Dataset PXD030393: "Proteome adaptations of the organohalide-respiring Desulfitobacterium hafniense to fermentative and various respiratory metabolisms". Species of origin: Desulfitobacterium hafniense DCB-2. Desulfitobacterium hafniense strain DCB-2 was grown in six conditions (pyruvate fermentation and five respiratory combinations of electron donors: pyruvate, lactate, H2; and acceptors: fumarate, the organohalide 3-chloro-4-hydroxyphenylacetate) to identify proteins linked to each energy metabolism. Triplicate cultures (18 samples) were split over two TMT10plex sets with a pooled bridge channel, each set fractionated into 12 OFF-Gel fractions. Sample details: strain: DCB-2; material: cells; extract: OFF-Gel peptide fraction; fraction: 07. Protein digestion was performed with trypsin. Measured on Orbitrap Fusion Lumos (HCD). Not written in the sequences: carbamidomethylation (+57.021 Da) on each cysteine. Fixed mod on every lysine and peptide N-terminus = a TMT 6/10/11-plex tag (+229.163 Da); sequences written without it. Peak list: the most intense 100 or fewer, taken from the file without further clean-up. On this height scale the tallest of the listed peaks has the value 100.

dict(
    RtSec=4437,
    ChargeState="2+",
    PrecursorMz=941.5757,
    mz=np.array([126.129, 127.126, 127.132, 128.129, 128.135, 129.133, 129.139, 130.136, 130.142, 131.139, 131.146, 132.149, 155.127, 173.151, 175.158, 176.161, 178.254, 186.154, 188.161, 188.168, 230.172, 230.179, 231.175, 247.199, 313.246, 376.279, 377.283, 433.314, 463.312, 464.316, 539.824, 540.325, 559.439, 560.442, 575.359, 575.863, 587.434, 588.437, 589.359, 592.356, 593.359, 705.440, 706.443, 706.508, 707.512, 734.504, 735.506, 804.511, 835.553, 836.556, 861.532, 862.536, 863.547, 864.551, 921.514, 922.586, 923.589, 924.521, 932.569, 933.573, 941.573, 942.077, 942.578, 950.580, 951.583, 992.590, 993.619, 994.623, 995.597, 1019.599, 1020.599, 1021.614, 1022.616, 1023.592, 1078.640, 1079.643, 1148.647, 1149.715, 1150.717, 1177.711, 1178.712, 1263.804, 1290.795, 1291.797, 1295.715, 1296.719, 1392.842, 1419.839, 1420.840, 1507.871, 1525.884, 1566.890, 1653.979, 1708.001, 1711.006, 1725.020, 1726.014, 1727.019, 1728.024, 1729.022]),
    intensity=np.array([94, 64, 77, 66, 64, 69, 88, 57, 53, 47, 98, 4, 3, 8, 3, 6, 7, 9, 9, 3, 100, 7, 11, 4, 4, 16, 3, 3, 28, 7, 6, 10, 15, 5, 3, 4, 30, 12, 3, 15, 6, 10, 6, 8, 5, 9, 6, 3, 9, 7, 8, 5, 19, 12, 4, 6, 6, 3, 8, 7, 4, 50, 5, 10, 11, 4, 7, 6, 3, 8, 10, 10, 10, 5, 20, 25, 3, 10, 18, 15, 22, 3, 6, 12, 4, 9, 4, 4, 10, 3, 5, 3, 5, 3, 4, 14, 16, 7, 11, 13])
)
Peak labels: 376.279 y1 +K | 463.312 y2 +S | 592.356 y3 +E | 705.440 y4 +I | 804.511 y5 +V | 861.532 y6 +G | 932.569 y7 +A | 1019.599 y8 +S | 1148.647 y9 +E | 1295.715 y10 +F | 587.434 b1 +K | 734.504 b2 +F | 863.547 b3 +E | 950.580 b4 +S | 1078.640 b6 +AG | 539.824 b6^2 | 1177.711 b7 +V | 589.359 b7^2 | 1290.795 b8 +I | 1419.839 b9 +E | 559.439 a1 | 706.508 a2 | 835.553 a3 | 922.586 a4 | 1149.715 a7 | 941.573 parent^2 | 230.172 cleaved tag | 126.129 reporter | 127.126 reporter | 127.132 reporter | 128.129 reporter | 128.135 reporter | 129.133 reporter | 129.139 reporter | 130.136 reporter | 130.142 reporter | 131.139 reporter | 131.146 reporter | 132.149 reporter iso1 | 231.175 cleaved tag iso1 | 377.283 y1 iso1 | 464.316 y2 iso1 | 560.442 a1 iso1 | 588.437 b1 iso1 | 593.359 y3 iso1 | 706.443 y4 iso1 | 707.512 a2 iso1 | 735.506 b2 iso1 | 836.556 a3 iso1 | 862.536 y6 iso1 | 864.551 b3 iso1 | 923.589 a4 iso1 | 933.573 y7 iso1 | 951.583 b4 iso1 | 1020.599 y8 iso1 | 1079.643 b6 iso1
Sequence: KFESAGVIESK - high, 99%
Modifications: only the fixed ones | Chemical formula: C77[13C]12H147N16[15N]3O24 | Theoretical neutral mass: 1881.1180 Da | Explained intensity: 79% | Backbone bonds with an ion: 10 of 10 | Taxon: Desulfitobacterium hafniense